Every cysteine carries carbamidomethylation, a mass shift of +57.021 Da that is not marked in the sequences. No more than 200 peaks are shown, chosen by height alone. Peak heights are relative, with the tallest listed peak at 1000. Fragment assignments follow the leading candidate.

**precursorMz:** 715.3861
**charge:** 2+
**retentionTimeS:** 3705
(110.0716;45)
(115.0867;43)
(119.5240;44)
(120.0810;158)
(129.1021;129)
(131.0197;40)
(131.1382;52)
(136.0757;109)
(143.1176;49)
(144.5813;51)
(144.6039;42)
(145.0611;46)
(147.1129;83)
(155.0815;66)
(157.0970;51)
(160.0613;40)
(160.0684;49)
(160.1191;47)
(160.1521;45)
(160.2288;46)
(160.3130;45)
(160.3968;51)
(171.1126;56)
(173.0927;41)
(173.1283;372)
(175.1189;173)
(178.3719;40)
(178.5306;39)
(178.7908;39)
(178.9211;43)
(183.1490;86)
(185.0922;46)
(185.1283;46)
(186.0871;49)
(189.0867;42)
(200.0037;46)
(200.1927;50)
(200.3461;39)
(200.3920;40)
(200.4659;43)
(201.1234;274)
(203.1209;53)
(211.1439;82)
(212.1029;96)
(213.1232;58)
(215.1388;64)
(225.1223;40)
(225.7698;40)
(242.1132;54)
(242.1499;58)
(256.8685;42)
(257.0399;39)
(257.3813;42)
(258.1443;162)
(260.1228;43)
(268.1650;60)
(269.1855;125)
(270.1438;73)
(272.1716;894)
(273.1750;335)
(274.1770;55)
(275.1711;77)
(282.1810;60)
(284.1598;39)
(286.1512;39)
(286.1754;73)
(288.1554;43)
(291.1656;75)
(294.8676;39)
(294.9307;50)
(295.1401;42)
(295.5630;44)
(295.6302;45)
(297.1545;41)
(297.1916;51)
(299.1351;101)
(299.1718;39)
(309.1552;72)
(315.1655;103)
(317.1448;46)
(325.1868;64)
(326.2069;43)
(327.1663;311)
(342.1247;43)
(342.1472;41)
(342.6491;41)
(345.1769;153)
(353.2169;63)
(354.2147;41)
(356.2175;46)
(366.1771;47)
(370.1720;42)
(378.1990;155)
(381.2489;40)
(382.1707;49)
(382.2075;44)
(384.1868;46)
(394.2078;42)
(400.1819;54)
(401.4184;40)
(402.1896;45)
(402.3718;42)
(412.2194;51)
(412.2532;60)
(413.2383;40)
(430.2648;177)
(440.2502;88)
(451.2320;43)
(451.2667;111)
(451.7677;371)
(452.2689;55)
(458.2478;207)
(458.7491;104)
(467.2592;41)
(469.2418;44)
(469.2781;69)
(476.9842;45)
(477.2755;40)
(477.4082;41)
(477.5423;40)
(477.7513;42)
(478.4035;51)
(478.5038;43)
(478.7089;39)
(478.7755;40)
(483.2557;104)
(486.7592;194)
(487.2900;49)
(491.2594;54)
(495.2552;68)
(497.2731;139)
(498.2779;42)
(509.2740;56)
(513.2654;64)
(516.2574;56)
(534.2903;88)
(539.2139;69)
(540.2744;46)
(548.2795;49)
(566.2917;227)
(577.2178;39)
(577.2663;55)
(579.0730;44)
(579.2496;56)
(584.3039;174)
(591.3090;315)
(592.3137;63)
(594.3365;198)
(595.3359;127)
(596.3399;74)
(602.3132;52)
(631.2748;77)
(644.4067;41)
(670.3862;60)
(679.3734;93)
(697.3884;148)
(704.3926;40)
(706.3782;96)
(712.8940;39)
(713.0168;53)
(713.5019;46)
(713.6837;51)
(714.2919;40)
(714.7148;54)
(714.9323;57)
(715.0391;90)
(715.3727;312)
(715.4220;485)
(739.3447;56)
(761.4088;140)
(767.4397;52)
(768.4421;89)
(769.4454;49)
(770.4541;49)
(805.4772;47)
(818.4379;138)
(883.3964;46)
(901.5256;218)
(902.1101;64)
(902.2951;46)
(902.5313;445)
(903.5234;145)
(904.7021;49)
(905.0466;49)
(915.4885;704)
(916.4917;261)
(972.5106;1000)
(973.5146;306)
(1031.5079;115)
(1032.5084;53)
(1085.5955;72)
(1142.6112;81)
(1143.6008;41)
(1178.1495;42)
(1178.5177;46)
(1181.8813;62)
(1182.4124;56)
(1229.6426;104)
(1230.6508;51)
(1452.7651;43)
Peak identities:
147.11 y1 +K
291.17 y3 +GS
378.20 y4 +S
534.29 y6 +GV
591.31 y7 +G
704.39 y8 +I
761.41 y9 +G
818.44 y10 +G
915.49 y11 +P
458.25 y11 2+
972.51 y12 +G
486.76 y12 2+
1085.60 y13 +L
1142.61 y14 +G
1229.64 y15 +S
201.12 b2 +SL
288.16 b3 +S
345.18 b4 +G
129.10 y1-H2O
477.75 y12-H2O 2+
270.14 b3-H2O
327.17 b4-H2O
440.25 b5-H2O
497.27 b6-H2O
173.13 a2
706.38 p-H2O 2+
212.10 internal GPG
258.14 internal LSG
268.17 internal LGP
315.17 internal SGLG
325.19 internal GLGP
382.21 internal PGGIG
458.75 y11 2+ isotope
498.28 b6-H2O isotope
592.31 y7 isotope
916.49 y11 isotope
973.51 y12 isotope
1230.65 y15 isotope
Best hit: SLSGLGPGGIGGVSGSK
Assignment confidence: high, 99%
Modified residues: none
Calculated mass: 1428.7573 Da
Precursor error: +0.3 ppm
Cleavages seen: 13 of 16
Protein match: Trehalose-6-phosphate synthase component TPS1 and related subunits (A0A0F7SYJ8)
Location: 101-117
Neutral mass: 1428.758 Da
Order not shown by the fragments: S1-L2, G12-V13, G15-S16

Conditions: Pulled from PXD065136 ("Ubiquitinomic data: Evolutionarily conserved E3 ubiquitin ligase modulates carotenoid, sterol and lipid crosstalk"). Organism of origin: Phaffia rhodozyma. Conditions of this sample: strain: CBS 6938; genotype: wild type; material: cells; time: 12 h culture; extract: K-ε-GG ubiquitin remnant peptide enrichment. The digest was prepared with trypsin. Fragmentation was carried out by HCD, with Q Exactive HF-X as the instrument.